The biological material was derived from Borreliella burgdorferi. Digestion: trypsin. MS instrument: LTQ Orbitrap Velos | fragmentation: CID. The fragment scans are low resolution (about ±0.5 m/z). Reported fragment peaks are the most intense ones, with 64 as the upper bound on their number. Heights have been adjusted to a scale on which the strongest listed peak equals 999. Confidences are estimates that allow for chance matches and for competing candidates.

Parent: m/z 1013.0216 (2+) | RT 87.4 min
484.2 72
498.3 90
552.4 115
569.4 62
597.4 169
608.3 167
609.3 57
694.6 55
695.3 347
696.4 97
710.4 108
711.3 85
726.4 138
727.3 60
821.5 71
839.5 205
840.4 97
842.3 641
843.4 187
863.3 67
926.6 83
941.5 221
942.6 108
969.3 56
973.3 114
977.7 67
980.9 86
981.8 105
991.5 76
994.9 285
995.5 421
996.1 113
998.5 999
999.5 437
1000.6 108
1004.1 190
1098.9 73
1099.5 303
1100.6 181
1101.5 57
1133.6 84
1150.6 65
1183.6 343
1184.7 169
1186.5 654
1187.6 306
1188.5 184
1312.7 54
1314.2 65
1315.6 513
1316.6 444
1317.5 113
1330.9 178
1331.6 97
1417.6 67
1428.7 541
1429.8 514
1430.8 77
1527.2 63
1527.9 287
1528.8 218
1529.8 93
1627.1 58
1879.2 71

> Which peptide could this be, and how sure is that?
LGIDVVIESTGVFSSATSDK
Certainty: high
Also possible: -

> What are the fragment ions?
608.3 (y6) | 695.3 (y7) | 842.3 (y8) | 941.5 (y9) | 998.5 (y10) | 1099.5 (y11) | 1186.5 (y12) | 1315.6 (y13) | 1428.7 (y14) | 1527.9 (y15) | 498.3 (b5) | 597.4 (b6) | 710.4 (b7) | 839.5 (b8) | 926.6 (b9) | 1183.6 (b12) | 1330.9 (b13) | 821.5 (b8-H2O) | 1312.7 (b13-H2O) | 569.4 (a6) | 1004.1 (p-H2O++) | 609.3 (y6 M+1) | 696.4 (y7 M+1) | 840.4 (b8 M+1) | 843.4 (y8 M+1) | 942.6 (y9 M+1) | 999.5 (y10 M+1) | 1100.6 (y11 M+1) | 1184.7 (b12 M+1) | 1187.6 (y12 M+1) | 1316.6 (y13 M+1) | 1429.8 (y14 M+1) | 1528.8 (y15 M+1)

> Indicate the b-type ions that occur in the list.
b5, b6, b7, b8, b9, b12 and b13.

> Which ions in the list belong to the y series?
y6, y7, y8, y9, y10, y11, y12, y13, y14 and y15.

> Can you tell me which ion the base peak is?
The peak at m/z 998.5 is assigned to y10, which represents the last 10 residues (GVFSSATSDK), charge 1+.